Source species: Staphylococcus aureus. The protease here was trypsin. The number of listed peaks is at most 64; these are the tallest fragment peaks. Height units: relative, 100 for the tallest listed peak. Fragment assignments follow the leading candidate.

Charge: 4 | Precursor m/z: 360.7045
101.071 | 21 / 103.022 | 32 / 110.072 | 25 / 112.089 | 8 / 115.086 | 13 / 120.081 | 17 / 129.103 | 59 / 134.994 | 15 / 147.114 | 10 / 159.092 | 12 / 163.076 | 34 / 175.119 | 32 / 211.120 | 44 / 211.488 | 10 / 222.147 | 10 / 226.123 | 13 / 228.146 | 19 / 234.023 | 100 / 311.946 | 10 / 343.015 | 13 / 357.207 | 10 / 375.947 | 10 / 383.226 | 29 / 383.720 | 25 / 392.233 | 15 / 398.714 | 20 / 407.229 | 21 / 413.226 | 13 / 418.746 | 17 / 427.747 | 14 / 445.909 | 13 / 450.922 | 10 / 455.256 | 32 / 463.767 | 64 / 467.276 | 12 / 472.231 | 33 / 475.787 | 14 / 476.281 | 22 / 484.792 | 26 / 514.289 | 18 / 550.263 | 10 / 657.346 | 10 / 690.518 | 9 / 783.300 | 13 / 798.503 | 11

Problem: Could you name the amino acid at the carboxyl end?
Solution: Arginine [R].

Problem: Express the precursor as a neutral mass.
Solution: M = (m/z − 1.00728) × 4 = 1438.789 Da.

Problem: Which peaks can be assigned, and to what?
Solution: [(463.767, "y7++"), (211.120, "b2-NH3"), (472.231, "y3-NH3"), (455.256, "y7-NH3++"), (175.119, "y1"), (383.226, "b7-H2O++"), (383.720, "b7-NH3++"), (476.281, "b9++"), (101.071, "immonium Q"), (407.229, "y6++"), (398.714, "y6-NH3++"), (228.146, "b2"), (514.289, "y8++"), (418.746, "b8-H2O++"), (392.233, "b7++"), (427.747, "b8++"), (413.226, "b4"), (159.092, "immonium W"), (467.276, "b9-H2O++"), (657.346, "y5")]

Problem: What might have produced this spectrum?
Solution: ARQGTIRAPQWR [0.99]